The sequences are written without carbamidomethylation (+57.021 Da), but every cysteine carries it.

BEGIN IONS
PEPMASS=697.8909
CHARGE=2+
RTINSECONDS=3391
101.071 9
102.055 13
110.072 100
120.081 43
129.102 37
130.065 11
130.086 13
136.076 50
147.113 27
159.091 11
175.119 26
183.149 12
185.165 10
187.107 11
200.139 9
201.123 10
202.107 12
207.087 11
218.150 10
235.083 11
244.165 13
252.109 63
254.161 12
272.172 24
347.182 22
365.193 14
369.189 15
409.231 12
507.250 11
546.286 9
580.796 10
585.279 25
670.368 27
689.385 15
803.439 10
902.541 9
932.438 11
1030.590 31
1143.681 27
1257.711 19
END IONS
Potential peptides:
1. HNLGAVELSVLSR: 0.90
Mods: none | Calculated mass: 1393.7678 Da | Share of listed intensity explained: 45% | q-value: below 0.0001 | Source protein: Dolichyl-diphosphooligosaccharide--protein glycosyltransferase subunit 1 (RPN1, D7FKM8) | Protein positions: 301-313
Peak assignments: E immonium = 102.055; H immonium = 110.072; y1 = 175.119; internal-SV = 187.107; internal-LS = 201.123; b2-17 = 235.083; b2 = 252.109; b3-18 = 347.182; b3 = 365.193; p-17(2+) = 689.385; y8 = 902.541; y10 = 1030.590; y11 = 1143.681; y12 = 1257.711

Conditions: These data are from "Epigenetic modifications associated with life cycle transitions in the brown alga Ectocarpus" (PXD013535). Organism: Ectocarpus siliculosus. Enzyme used for proteolysis: trypsin. Recorded with HCD fragmentation (instrument: Q Exactive HF-X).